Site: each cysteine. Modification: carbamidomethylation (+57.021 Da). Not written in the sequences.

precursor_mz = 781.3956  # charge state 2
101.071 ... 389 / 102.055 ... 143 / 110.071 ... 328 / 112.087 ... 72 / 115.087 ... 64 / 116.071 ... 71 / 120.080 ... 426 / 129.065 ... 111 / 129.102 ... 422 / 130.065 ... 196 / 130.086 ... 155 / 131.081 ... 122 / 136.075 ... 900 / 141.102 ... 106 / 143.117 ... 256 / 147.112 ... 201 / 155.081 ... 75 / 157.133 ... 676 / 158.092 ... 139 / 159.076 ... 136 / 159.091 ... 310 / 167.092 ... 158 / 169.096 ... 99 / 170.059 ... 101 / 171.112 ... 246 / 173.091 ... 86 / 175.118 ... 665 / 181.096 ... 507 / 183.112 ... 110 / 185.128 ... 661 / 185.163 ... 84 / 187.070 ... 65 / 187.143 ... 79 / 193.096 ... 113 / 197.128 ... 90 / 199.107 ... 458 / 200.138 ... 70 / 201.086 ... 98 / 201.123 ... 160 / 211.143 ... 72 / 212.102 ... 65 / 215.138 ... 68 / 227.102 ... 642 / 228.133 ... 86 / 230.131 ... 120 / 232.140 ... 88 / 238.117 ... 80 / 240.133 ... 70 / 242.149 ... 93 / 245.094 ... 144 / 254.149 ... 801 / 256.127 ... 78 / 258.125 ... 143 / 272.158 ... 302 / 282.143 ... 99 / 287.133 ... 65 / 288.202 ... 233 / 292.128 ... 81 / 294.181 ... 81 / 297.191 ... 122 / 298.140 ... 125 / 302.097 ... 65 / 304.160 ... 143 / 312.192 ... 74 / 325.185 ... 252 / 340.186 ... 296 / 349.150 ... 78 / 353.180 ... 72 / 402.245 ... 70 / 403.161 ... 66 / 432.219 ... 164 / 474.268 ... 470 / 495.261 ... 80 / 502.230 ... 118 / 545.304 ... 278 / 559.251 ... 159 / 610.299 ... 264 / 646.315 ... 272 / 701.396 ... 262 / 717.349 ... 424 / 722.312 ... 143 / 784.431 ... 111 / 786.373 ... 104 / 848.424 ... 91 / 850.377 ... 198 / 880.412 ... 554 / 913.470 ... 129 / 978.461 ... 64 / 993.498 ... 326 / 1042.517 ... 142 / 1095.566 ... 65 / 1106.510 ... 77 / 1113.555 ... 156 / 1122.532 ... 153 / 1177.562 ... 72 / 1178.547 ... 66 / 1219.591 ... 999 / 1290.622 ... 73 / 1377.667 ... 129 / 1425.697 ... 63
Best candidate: ALSAPELYAGDGELR
Chance of being right: 99%
Runners-up: none
Modified residues: none
Molecular formula: C68H108N18O24
Monoisotopic mass: 1560.7784 Da
Share of listed intensity explained: 58%
Cleavages seen: 11 of 14
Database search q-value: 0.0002
Observed mass: 1560.777 Da
Residues the ladder does not order: A1-L2, G10-D11, G12-E13
Annotation:
* 175.118 = y(1)
* 288.202 = y(2)
* 474.268 = y(4)
* 646.315 = y(6)
* 717.349 = y(7)
* 880.412 = y(8)
* 993.498 = y(9)
* 1122.532 = y(10)
* 1219.591 = y(11)
* 610.299 = y(11)^2
* 1290.622 = y(12)
* 1377.667 = y(13)
* 185.128 = b(2)
* 272.158 = b(3)
* 158.092 = y(1)-NH3
* 254.149 = b(3)-H2O
* 325.185 = b(4)-H2O
* 157.133 = a(2)
* 101.071 = AG-CO internal
* 129.065 = AG internal
* 131.081 = SA-CO internal
* 141.102 = AP-CO internal
* 159.076 = SA internal
* 169.096 = AP internal
* 183.112 = LS-H2O internal
* 187.070 = GE internal
* 199.107 = PE-CO internal
* 201.123 = LS internal
* 227.102 = PE internal
* 238.117 = SAP-H2O internal
* 256.127 = SAP internal
* 292.128 = YAG internal
* 298.140 = APE internal
* 302.097 = DGE internal
* 340.186 = PEL internal
* 102.055 = imm E
* 112.087 = imm R-NH3
* 136.075 = imm Y

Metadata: Peptides were produced with trypsin as the protease. The spectra come from Q Exactive HF, and fragmentation was by HCD.